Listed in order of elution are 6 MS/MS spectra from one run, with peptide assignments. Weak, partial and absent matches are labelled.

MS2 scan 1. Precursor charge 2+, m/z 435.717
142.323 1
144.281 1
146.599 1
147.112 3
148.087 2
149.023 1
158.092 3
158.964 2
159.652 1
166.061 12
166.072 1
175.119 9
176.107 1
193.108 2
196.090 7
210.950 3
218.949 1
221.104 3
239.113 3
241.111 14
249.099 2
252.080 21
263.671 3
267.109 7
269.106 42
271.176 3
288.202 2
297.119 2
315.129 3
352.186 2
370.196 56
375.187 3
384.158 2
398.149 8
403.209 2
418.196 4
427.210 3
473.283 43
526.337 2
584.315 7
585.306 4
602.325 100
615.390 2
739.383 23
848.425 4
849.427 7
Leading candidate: MHEGQIR - 50% or MHEGQLR - 50%
Labelled peaks (top candidate):
175.119	y1
288.202	y2
473.283	y4
602.325	y5
739.383	y6
370.196	y6(2+)
269.106	b2
398.149	b3
158.092	y1-17
271.176	y2-17
584.315	y5-18
241.111	a2
239.113	HE-28 internal
249.099	HE-18 internal
267.109	HE internal
297.119	EGQ-18 internal
315.129	EGQ internal

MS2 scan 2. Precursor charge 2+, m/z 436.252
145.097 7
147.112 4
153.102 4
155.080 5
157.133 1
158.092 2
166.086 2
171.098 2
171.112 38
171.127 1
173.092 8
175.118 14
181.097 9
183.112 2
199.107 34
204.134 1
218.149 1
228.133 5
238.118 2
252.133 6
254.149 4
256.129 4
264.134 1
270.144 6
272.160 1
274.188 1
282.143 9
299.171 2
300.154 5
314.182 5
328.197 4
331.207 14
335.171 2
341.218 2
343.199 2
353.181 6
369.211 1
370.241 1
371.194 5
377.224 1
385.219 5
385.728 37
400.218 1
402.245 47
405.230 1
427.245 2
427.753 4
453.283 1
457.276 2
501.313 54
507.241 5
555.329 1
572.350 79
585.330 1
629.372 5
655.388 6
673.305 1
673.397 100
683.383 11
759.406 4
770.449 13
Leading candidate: TPTAVAGVR - 99%
Modified residues: none; Elemental formula: C37H66N12O12; Cleavages seen: 8 of 8
Labelled peaks:
175.118	y1
274.188	y2
331.207	y3
402.245	y4
501.313	y5
572.350	y6
673.397	y7
770.449	y8
385.728	y8(2+)
199.107	b2
300.154	b3
371.194	b4
158.092	y1-17
314.182	y3-17
385.219	y4-17
555.329	y6-17
655.388	y7-18
328.197	y7-18(2+)
181.097	b2-18
282.143	b3-18
353.181	b4-18
171.112	a2
272.160	a3
343.199	a4
427.245	precursor-18(2+)
145.097	TA-28 internal
155.080	TA-18 internal
173.092	TA internal
228.133	VAG internal
252.133	PTA-18 internal
270.144	PTA internal
299.171	AVAG internal
369.211	PTAV internal

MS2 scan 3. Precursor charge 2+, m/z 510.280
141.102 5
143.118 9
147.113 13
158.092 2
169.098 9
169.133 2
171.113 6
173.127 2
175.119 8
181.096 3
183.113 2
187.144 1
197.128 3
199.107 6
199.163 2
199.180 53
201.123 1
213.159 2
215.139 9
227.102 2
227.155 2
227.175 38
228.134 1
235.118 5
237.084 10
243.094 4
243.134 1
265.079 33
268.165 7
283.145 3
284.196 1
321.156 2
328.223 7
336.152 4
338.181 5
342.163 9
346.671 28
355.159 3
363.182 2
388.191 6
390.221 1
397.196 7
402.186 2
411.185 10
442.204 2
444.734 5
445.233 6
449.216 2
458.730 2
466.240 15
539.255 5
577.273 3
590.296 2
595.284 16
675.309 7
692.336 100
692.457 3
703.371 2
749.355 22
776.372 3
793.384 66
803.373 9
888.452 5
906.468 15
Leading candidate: ILTPEQYR - 90% or LLTPEQYR - 10%
Modified residues: none; Elemental formula: C46H74N12O14; Cleavages seen: 7 of 7
Labelled peaks (top candidate):
175.119	y1
338.181	y2
466.240	y3
595.284	y4
692.336	y5
346.671	y5(2+)
793.384	y6
397.196	y6(2+)
906.468	y7
227.175	b2
328.223	b3
158.092	y1-17
321.156	y2-17
449.216	y3-17
577.273	y4-18
675.309	y5-17
388.191	y6-18(2+)
888.452	y7-18
444.734	y7-18(2+)
199.180	a2
171.113	TP-28 internal
181.096	TP-18 internal
187.144	LT-28 internal
197.128	LT-18 internal
199.107	TP internal
215.139	LT internal
227.102	PE internal
355.159	PEQ internal

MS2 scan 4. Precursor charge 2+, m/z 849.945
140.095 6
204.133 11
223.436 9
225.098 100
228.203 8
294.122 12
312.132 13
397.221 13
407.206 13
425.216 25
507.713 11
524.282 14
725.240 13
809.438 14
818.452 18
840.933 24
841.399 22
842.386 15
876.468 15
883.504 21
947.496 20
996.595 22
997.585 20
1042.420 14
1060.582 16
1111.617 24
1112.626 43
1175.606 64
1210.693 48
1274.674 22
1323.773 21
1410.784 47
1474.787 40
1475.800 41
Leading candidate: HSSIVDLATTM[Oxidation]VVGPR - 90%
Modified residues: oxidation on M11; Elemental formula: C72H123N21O24S; Cleavages seen: 7 of 15
Labelled peaks:
876.468	y8
947.496	y9
1060.582	y10
1175.606	y11
1274.674	y12
1474.787	y14
225.098	b2
312.132	b3
425.216	b4
524.282	b5
883.504	y9-64
1111.617	y11-64
294.122	b3-18
407.206	b4-18
397.221	a4
840.933	precursor-18(2+)
1475.800	y14 isotope

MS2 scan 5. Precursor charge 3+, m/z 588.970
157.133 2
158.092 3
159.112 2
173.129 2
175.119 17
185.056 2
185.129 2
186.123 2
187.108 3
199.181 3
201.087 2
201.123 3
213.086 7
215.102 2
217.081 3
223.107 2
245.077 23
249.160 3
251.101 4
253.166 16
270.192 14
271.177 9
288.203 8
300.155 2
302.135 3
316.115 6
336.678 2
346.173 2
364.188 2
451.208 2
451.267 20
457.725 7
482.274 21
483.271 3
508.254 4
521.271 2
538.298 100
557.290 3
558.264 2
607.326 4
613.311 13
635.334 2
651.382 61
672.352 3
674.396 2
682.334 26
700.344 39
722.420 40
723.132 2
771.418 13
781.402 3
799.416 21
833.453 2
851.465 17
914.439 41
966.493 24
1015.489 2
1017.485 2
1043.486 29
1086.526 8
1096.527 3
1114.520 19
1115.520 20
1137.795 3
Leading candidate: LRPDMSVDEAISYIR - 99%
Modified residues: none; Elemental formula: C76H125N21O25S; Cleavages seen: 12 of 14
Labelled peaks:
175.119	y1
288.203	y2
451.267	y3
538.298	y4
651.382	y5
722.420	y6
851.465	y7
966.493	y8
270.192	b2
482.274	b4
613.311	b5
700.344	b6
799.416	b7
914.439	b8
457.725	b8(2+)
1043.486	b9
1114.520	b10
158.092	y1-17
271.177	y2-17
521.271	y4-17
833.453	y7-18
253.166	b2-17
682.334	b6-18
781.402	b7-18
672.352	a6
771.418	a7
1015.489	a9
1086.526	a10
157.133	AI-28 internal
159.112	SV-28 internal
173.129	IS-28 internal
185.129	AI internal
187.108	SV internal
201.087	EA internal
201.123	IS internal
213.086	PD internal
215.102	VD internal
217.081	DE-28 internal
223.107	SY-28 internal
245.077	DE internal
251.101	SY internal
302.135	SVD internal
316.115	DEA internal
346.173	ISY-18 internal
364.188	ISY internal
1115.520	b10 isotope

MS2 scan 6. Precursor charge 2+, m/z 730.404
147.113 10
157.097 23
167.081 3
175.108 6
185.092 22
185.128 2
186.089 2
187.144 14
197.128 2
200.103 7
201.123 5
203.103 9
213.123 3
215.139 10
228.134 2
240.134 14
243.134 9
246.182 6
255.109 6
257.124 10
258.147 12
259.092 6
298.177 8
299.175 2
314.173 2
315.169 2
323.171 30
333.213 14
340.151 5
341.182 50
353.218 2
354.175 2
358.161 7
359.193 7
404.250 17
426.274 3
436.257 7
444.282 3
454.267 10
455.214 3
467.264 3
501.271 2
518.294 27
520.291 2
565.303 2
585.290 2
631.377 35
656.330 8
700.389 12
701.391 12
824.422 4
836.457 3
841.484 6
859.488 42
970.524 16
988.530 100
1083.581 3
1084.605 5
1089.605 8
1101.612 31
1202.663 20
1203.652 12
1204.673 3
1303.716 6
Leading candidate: GVTTIEEVLNASVK - 99%
Modified residues: none; Elemental formula: C63H110N16O23; Cleavages seen: 11 of 13
Labelled peaks:
147.113	y1
246.182	y2
333.213	y3
404.250	y4
518.294	y5
631.377	y6
859.488	y8
988.530	y9
1101.612	y10
1202.663	y11
1303.716	y12
157.097	b2
258.147	b3
359.193	b4
501.271	y5-17
841.484	y8-18
970.524	y9-18
240.134	b3-18
341.182	b4-18
454.267	b5-18
175.108	TT-28 internal
185.092	TT-18 internal
186.089	NA internal
187.144	TI-28 internal
197.128	TI-18 internal
201.123	VT internal
203.103	TT internal
215.139	TI internal
228.134	LN internal
243.134	IE internal
259.092	EE internal
340.151	EEV-18 internal
358.161	EEV internal

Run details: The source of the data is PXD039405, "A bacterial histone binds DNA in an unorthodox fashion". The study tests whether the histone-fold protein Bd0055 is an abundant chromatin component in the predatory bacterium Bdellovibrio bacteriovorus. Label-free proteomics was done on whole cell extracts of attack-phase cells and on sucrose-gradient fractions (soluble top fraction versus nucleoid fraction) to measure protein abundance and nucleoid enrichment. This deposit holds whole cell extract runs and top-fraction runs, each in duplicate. The sample: organism: Bdellovibrio bacteriovorus; material: cells; extract: whole cell extract; method: Q Exactive, HCD, 120 min gradient. Proteins were cut into peptides with trypsin. Precursor fragmentation: HCD.